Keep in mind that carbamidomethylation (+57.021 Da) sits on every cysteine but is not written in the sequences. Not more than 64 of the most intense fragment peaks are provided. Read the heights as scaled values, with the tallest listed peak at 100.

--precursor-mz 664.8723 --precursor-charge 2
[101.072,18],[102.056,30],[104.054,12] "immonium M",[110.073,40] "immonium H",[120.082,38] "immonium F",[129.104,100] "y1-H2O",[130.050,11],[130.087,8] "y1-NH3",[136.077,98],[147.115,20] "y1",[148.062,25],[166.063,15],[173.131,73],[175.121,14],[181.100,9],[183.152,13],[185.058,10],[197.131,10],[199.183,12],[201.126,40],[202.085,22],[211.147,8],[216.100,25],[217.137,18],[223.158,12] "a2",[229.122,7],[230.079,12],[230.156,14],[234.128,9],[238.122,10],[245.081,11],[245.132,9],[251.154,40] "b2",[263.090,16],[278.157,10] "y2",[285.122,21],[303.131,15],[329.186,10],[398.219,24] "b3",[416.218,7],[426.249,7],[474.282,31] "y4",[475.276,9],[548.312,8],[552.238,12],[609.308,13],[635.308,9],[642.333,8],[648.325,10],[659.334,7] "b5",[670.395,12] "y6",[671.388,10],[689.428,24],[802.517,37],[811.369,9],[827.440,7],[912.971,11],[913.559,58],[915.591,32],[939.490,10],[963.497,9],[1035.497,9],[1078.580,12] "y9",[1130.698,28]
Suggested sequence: LHFFNPVPVMK
ID confidence: secure
PTMs: none
Chemical formula: C65H97N15O13S
Monoisotopic mass: 1327.7111 Da
Observed mass: 1327.730 Da
Specificity: one end was not made by the enzyme
Order taken from the database: L1-H2, F4-N5, P6-V7, P8-V9

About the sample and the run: The sample comes from Homo sapiens. Experimental condition: strain: HK-2; material: cells. For digestion, trypsin was used. The instrument was Q Exactive, and the fragmentation method was HCD.